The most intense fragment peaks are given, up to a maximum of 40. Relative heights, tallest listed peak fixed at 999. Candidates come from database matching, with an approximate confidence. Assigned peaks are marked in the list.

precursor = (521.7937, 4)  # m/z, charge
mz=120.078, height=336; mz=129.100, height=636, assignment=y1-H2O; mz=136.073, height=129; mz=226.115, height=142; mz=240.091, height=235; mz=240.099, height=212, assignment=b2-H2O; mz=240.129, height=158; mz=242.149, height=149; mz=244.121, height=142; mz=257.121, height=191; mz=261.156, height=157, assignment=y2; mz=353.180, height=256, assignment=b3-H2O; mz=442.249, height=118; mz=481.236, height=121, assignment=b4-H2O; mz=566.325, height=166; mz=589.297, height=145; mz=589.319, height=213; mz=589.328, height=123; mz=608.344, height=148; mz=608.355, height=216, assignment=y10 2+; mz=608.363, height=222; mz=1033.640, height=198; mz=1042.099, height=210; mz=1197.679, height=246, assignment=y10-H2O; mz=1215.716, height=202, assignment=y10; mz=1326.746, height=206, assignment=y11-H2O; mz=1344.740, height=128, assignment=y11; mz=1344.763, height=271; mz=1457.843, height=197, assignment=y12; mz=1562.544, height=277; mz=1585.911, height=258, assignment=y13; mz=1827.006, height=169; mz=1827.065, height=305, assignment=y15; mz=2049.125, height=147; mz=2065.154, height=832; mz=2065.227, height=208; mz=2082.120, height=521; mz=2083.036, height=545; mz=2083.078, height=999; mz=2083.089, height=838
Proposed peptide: EQLQKLEVELREVTKNK
Conf.: probable, 90%
Close rivals: nothing close
Mods: none
Calculated monoisotopic mass: 2083.1637 Da
Matched intensity: 29%
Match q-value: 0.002
Organism: Homo sapiens

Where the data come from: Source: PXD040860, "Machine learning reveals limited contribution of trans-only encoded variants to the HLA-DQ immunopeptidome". Species of origin: Homo sapiens. Experimental condition: run type: fraction series; strain: IHW09060; material: HLA-homozygous B lymphoblastoid cells; medium: RPMI with 15% fetal bovine serum and sodium pyruvate; extract: HLA-DQ-bound peptides (SPVL3 antibody affinity eluate); fraction: RP-HPLC fraction 22. Note that the peptides were measured with no protease digestion. Spectra were acquired on TripleTOF 5600.